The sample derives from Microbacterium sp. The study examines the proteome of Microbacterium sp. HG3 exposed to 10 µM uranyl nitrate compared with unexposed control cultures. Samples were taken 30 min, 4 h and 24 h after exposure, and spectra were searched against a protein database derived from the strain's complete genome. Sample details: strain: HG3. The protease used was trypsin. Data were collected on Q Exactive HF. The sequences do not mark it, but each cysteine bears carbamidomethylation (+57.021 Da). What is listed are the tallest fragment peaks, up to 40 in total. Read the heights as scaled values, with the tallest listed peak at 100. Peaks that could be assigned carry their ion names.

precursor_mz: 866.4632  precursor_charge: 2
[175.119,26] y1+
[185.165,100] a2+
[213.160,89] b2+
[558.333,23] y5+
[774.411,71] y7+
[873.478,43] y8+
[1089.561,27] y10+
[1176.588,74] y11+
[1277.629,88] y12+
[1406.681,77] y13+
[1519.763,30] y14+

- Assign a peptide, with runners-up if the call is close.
  IVIETSSEVSEGNVIR (high)

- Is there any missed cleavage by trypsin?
  It has none.

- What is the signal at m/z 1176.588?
  The peak at m/z 1176.588 comes from y11+, that is, the last 11 residues (SSEVSEGNVIR), charge 1+.

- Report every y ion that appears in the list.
  y1, y5, y7, y8, y10, y11, y12, y13 and y14.